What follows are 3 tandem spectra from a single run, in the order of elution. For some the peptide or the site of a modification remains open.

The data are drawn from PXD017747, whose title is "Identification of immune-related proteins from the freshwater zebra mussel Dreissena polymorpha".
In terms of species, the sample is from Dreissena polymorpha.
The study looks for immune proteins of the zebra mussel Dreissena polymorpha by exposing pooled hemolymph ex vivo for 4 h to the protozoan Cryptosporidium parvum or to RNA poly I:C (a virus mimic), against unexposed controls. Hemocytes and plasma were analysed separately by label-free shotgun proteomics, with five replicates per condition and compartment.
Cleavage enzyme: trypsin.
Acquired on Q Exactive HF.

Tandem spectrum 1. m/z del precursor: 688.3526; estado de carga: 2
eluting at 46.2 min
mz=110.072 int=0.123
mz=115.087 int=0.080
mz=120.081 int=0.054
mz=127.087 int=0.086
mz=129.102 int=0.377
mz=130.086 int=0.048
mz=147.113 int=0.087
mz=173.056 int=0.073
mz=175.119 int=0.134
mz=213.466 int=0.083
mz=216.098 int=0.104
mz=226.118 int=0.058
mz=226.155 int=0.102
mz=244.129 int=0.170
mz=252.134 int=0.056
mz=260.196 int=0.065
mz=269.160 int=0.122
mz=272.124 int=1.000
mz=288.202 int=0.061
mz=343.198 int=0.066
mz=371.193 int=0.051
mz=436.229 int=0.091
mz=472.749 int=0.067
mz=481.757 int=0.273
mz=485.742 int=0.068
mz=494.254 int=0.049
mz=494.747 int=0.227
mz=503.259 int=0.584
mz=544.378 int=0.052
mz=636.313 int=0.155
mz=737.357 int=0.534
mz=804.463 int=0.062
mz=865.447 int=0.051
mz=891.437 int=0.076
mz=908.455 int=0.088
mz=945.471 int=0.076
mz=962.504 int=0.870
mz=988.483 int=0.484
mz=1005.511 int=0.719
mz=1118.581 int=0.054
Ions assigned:
y1 +R: 175.119
y3 +NF: 436.229
y5 +AE: 636.313
y6 +T: 737.357
y7 +K(+43.01): 908.455
y8 +P: 1005.511
y8²⁺: 503.259
b2 +GD: 173.056
b3 +V: 272.124
b4 +V: 371.193
y7-NH3: 891.437
y8-NH3: 988.483
y8-H2O²⁺: 494.254
y8-NH3²⁺: 494.747
a3: 244.129
a4: 343.198
PK(+43.01) internal: 269.160
imm(F): 120.081
Candidate: GDVVPK(+43.01)TAENFR [90%]
Precursor mass error: +1.1 ppm
Share of listed intensity explained: 62%
Bonds covered: 8 of 11

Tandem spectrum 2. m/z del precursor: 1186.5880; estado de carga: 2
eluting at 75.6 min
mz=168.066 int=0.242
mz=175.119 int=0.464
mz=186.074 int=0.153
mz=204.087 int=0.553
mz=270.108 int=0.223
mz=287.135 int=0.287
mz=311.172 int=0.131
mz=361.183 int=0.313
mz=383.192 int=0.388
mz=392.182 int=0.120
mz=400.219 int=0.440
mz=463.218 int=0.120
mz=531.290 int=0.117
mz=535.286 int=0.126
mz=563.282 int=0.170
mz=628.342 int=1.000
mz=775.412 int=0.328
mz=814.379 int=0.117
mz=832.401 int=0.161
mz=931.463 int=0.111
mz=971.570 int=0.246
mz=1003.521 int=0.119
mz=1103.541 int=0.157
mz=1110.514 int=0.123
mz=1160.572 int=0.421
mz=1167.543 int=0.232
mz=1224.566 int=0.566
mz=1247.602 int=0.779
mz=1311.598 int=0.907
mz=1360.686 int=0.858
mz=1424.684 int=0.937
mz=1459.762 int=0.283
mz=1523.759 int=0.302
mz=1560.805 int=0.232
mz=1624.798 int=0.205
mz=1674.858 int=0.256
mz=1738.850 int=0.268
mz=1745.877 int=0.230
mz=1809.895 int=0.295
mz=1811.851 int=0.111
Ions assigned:
y1 +R: 175.119
y3 +AD: 361.183
y5 +GI: 531.290
y6 +P: 628.342
y7 +F: 775.412
y11: 1167.543
y12 +G: 1224.566
y13 +S: 1311.598
y14 +L: 1424.684
y15 +V: 1523.759
y16 +T: 1624.798
y17 +N: 1738.850
y18 +A: 1809.895
b2 +K(+43.01)D: 287.135
b3 +L: 400.219
b4 +Y: 563.282
y11-CH4SO: 1103.541
y12-CH4SO: 1160.572
y13-CH4SO: 1247.602
y14-CH4SO: 1360.686
y15-CH4SO: 1459.762
y16-CH4SO: 1560.805
y18-CH4SO: 1745.877
b2-NH3: 270.108
b3-NH3: 383.192
a4: 535.286
DLY internal: 392.182
DLYA internal: 463.218
Candidate: K(+43.01)DLYANTVLSGGSTM(+15.99)FPGIADR [55%] or (+43.01)-KDLYANTVLSGGSTM(+15.99)FPGIADR [35%]
The peaks do not settle the modification site.

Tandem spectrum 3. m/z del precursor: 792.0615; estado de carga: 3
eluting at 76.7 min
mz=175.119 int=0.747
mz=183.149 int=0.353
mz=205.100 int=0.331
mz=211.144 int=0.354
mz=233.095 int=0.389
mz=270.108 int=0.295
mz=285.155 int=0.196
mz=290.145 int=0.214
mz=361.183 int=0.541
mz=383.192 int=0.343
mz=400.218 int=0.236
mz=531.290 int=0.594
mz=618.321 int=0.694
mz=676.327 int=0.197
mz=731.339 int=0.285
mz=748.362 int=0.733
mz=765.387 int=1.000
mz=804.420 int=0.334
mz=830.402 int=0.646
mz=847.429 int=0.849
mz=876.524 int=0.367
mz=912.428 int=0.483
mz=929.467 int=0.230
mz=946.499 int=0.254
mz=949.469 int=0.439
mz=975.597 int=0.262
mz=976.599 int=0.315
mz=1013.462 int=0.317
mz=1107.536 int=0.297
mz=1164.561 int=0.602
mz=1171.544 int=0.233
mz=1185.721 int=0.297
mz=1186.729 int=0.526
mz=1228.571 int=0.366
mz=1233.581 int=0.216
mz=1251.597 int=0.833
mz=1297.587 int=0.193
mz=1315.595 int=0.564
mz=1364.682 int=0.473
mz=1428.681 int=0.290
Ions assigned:
y1 +R: 175.119
y2 +D: 290.145
y3 +A: 361.183
y5 +GI: 531.290
y6 +S: 618.321
y7 +F: 765.387
y8 +M(+15.99): 912.428
y9 +T: 1013.462
y11 +GT: 1171.544
y12 +G: 1228.571
y13 +S: 1315.595
y14 +L: 1428.681
b3 +K(+43.01)DL: 400.218
b6 +YAN: 748.362
b7 +V: 847.429
b8 +V: 946.499
y9-CH4SO: 949.469
y11-CH4SO: 1107.536
y12-CH4SO: 1164.561
y13-CH4SO: 1251.597
y13-H2O: 1297.587
y14-CH4SO: 1364.682
b2-NH3: 270.108
b6-NH3: 731.339
b7-NH3: 830.402
b8-NH3: 929.467
ANV internal: 285.155
Candidate: K(+43.01)DLYANVVLSGGTTM(+15.99)FSGIADR [45%] or (+43.01)-KDLYANVVLSGGTTM(+15.99)FSGIADR [45%]
The peaks do not settle the modification site.